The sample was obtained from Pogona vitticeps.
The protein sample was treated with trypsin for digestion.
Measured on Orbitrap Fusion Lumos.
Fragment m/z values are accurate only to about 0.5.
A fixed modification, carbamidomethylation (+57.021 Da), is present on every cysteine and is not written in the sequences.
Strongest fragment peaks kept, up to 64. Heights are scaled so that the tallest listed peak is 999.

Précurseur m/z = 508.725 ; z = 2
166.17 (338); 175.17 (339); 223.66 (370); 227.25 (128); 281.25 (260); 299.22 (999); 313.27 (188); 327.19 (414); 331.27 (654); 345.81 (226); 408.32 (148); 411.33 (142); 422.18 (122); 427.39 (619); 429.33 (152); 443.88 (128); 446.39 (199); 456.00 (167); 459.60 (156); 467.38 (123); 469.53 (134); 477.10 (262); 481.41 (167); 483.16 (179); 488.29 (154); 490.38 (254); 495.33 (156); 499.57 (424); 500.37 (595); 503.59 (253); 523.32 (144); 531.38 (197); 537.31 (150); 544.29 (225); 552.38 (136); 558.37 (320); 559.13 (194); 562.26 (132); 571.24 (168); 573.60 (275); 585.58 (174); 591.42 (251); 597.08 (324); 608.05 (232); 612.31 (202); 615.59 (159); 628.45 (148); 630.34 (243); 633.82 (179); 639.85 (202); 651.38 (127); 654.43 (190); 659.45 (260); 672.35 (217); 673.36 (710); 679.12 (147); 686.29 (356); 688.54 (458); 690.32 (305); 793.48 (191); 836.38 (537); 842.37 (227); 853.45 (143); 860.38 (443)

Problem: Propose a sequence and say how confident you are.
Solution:
1. YYEDDRR: 98%

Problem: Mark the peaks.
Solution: 175.17 y1+, 281.25 y4++, 299.22 a2+, 313.27 y2-H2O+, 327.19 b2+, 331.27 y2+, 345.81 y5++, 427.39 y6++, 446.39 y3+, 499.57 precursor-H2O++, 544.29 y4-NH3+, 571.24 b4+, 672.35 y5-H2O+, 686.29 b5+, 690.32 y5+, 842.37 b6+, 853.45 y6+